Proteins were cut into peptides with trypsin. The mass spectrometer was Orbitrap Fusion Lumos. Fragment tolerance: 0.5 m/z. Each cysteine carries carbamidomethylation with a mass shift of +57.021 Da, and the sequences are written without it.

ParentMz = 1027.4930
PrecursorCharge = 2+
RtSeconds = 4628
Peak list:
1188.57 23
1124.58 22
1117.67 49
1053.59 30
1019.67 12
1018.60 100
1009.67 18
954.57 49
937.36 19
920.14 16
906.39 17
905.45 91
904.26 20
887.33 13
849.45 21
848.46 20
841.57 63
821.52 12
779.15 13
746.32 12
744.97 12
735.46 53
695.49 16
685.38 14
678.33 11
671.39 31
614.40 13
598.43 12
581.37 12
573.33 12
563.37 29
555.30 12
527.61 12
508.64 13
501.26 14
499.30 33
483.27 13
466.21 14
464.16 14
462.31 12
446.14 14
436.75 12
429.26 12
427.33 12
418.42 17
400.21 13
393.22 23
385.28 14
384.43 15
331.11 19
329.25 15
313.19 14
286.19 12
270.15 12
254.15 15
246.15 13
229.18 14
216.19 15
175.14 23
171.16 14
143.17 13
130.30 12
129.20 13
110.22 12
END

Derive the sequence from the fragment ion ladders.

Precursor m/z 1027.4930, charge 2+, neutral mass 2052.971 Da.

y ladder (C-terminus first), start = water + proton (19.018):
y1 175.14: +156.12 = R
y2 246.15: +71.01 = A
y3 393.22: +147.07 = a mass that would fit F, or M(+15.99)
y4 464.16: +70.94 = A
y5 563.37: +99.21 = V
y6 678.33: +114.96 = D
y7 735.46: +57.13 = G
y8 848.46: +113.00 = L/I
y9 905.45: +56.99 = G
y11 1117.67: +212.22 = a mass that would fit D + P, or L/I + V
What is left from the last y ion to MH+: 936.31 = a gap, left open

b series | from N-terminus | start H+ (1.007):
b2 171.16: +170.15 = a mass that would fit A + V, or G + L/I
b3 286.19: +115.03 = D
b4 400.21: +114.02 = N
b5 501.26: +101.05 = T
b(n) 937.36: +436.10 = a gap, left open

Reading, N- to C-terminus: {170.15}DNT{436.10}{212.22}GLGDVA{147.07}AR (unresolved stretches are given as masses). L stands for leucine or isoleucine, which have the same mass.

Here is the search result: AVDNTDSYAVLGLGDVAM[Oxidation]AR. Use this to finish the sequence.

Gap 170.15 -> AV (170.106)
Gap 436.10 -> DSYA (436.159)
Gap 212.22 -> VL (212.152)
Gap 147.07 -> M[Oxidation] (147.035)
Peptide mass: 2052.979 Da (calculated).

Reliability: very high, 99%
Explained peaks: 143.17 is a2 | 171.16 is b2 | 175.14 is y1 | 229.18 is y2-NH3 | 246.15 is y2 | 286.19 is b3 | 393.22 is y3 | 400.21 is b4 | 464.16 is y4 | 483.27 is b5-H2O | 501.26 is b5 | 563.37 is y5 | 678.33 is y6 | 685.38 is b7-H2O | 735.46 is y7 | 848.46 is y8 | 849.45 is b8-NH3 | 905.45 is y9 | 906.39 is y9 M+1 | 937.36 is b9 | 1117.67 is y11 | 1188.57 is y12 or b12-H2O